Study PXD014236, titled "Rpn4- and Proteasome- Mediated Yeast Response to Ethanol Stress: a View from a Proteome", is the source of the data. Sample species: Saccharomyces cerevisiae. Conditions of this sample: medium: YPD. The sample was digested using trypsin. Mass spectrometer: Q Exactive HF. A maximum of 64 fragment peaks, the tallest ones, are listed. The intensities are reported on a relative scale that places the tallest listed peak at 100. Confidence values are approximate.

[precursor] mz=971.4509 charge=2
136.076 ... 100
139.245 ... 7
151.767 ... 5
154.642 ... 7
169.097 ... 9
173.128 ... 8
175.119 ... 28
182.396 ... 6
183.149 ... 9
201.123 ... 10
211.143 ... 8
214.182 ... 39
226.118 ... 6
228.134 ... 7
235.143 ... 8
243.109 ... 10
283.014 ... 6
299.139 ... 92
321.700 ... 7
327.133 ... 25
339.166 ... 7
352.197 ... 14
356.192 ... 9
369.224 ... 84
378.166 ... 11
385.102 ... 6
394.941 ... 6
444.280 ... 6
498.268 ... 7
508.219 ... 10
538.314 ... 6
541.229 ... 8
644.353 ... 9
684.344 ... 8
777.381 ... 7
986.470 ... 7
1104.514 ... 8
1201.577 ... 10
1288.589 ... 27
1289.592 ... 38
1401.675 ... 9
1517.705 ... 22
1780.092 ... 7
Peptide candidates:
#1 YYVDLSTNSSQWEPPR 0.99
Mods: none
Explained intensity: 66%
Cleavages seen: 8 of 15
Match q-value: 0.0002
Taxon: Saccharomyces cerevisiae
Order not fixed by the main ion series: V3-D4, S6-N8, S9-Q11
Annotated peaks:
ion	m/z
immonium Y	136.076
int(LS-CO)	173.128
y1	175.119
int(LS)	201.123
a2	299.139
b2	327.133
y3-NH3	352.197
y3	369.224
int(YVD)	378.166
y4	498.268
b4	541.229
y5	684.344
y8	986.470
y11	1288.589
y11 13C	1289.592
y12	1401.675